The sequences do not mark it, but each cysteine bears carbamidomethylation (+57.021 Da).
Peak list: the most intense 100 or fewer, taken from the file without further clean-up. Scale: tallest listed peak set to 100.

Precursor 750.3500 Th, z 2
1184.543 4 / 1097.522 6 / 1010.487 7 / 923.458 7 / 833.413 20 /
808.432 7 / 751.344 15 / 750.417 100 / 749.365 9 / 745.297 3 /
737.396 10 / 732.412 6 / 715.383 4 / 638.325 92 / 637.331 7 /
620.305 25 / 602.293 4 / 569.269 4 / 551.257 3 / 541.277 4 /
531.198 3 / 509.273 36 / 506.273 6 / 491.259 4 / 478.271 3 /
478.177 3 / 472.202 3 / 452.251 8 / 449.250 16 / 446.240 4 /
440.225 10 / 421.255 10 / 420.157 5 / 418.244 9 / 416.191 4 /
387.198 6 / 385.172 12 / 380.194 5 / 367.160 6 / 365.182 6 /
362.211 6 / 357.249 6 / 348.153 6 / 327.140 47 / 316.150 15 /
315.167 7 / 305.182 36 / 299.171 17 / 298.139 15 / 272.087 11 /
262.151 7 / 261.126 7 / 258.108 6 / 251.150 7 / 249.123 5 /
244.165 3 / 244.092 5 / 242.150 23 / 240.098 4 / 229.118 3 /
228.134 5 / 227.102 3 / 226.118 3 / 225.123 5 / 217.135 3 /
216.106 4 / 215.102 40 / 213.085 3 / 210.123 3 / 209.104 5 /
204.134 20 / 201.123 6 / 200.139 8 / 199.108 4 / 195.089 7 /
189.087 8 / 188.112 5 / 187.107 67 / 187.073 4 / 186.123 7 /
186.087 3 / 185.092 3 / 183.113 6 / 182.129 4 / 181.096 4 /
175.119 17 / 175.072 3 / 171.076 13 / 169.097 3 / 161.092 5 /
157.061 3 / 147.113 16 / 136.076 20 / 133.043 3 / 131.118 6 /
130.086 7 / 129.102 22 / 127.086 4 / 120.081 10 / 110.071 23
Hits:
#1 DVTSSSDAVPTLHGN (0.50)
#2 DVTSSSDAVPTIHGN (0.50)
Peak assignments, assuming the first: {"110.071": "imm(H)", "187.107": "a2", "188.112": "a2 13C", "215.102": "b2", "216.106": "b2 13C", "298.139": "b3-H2O", "316.150": "b3", "327.140": "y3", "385.172": "b4-H2O", "440.225": "y4", "449.250": "int. PTLH", "472.202": "b5-H2O", "506.273": "int. PTLHG", "541.277": "y5", "638.325": "y6", "737.396": "y7", "745.297": "b8-H2O", "808.432": "y8", "923.458": "y9", "1010.487": "y10", "1097.522": "y11", "1184.543": "y12"}

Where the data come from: The study's record names Spodoptera frugiperda and Trichoplusia ni. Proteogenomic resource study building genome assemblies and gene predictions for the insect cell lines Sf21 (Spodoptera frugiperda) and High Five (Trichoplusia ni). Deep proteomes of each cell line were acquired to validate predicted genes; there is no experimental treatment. Conditions of this sample: strain: Sf21; material: cells; extract: tryptic peptides, high pH reversed-phase prefractionated; method: MaxQuant Andromeda peak list, HCD FTMS. The protease used was trypsin. Multiply charged fragments may be listed at their singly charged m/z, since the data were charge-deconvoluted.